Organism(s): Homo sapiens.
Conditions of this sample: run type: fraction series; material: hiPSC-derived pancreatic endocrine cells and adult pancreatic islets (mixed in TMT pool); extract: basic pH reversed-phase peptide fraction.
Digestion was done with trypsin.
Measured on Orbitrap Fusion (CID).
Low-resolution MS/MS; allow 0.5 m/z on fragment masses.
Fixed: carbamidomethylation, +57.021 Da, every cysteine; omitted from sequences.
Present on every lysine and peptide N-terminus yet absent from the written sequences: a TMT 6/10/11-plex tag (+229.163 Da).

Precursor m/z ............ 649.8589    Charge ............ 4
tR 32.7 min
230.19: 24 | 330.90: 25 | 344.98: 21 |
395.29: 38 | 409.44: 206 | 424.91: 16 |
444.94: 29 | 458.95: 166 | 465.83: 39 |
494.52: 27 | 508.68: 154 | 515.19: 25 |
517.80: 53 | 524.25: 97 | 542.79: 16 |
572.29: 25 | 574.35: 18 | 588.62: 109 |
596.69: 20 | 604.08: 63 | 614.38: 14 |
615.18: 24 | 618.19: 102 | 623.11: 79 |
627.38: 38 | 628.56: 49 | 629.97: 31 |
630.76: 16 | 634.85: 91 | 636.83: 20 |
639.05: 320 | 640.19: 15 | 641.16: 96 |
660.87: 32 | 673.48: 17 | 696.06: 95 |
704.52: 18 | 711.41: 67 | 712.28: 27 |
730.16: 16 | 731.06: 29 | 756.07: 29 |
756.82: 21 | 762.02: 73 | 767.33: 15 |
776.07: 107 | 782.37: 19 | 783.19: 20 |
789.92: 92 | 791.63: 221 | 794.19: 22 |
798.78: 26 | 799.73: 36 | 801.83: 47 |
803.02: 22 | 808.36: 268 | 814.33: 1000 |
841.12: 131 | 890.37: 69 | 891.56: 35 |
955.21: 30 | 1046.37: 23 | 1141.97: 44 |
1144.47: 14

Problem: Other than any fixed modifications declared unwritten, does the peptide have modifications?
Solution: No, nothing to report.

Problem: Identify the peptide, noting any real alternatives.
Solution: TKEVVCTNCPTGTTGKR
Certainty: 99%

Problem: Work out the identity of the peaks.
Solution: b7++ at 639.05, b16+++ at 808.36, y5+ or y12++ at 791.63, b3++ at 409.44, b4++ at 458.95, b5++ at 508.68, y13++ at 841.12, b6++ at 588.62, b9++ at 776.07, y8++ at 524.25, b8++ at 696.06, y14++ at 890.37, y11++ at 711.41, y9++ at 604.08, y10++ at 660.87, y15++ at 955.21, b2++ at 344.98

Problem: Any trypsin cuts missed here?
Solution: 2 missed: after K2 and K16.

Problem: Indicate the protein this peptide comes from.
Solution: Laminin subunit gamma-1 (LAMC1, P11047), residues 787 to 803.